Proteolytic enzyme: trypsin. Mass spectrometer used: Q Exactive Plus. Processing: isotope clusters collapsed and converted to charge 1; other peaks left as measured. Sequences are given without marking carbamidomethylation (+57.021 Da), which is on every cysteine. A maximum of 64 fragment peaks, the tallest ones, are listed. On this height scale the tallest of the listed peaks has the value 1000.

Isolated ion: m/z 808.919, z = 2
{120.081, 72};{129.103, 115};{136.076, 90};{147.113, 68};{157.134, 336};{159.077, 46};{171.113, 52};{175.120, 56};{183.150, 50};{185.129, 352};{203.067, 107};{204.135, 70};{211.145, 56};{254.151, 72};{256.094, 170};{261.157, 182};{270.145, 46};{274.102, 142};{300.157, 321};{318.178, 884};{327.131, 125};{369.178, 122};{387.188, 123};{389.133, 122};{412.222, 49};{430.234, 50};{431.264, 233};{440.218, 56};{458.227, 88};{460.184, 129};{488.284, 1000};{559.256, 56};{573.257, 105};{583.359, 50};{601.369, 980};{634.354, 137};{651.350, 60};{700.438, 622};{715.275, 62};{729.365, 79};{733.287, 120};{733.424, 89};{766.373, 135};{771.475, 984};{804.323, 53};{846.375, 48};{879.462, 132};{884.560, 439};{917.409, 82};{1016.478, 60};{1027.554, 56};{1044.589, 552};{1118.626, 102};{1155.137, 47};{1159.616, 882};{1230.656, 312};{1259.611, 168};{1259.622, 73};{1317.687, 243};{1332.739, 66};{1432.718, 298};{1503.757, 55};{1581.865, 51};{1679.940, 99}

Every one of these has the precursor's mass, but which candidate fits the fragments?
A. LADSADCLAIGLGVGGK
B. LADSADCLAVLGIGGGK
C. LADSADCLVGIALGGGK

B, namely LADSADCLAVLGIGGGK.

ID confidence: high, 99%
Matched peaks: {"147.113": "y1+", "204.135": "y2+", "261.157": "y3+", "318.178": "y4+", "431.264": "y5+", "488.284": "y6+", "601.369": "y7+", "700.438": "y8+", "771.475": "y9+", "884.560": "y10+", "1044.589": "y11+", "1159.616": "y12+", "1230.656": "y13+", "1317.687": "y14+", "1432.718": "y15+", "1503.757": "y16+", "185.129": "b2+", "300.157": "b3+", "387.188": "b4+", "458.227": "b5+", "573.257": "b6+", "733.287": "b7+", "846.375": "b8+", "917.409": "b9+", "1016.478": "b10+", "129.103": "y1-H2O+", "369.178": "b4-H2O+", "440.218": "b5-H2O+", "715.275": "b7-H2O+", "157.134": "a2+", "430.234": "a5+", "159.077": "int(SA)", "171.113": "int(AV)", "203.067": "int(DS)", "389.133": "int(DSAD)"}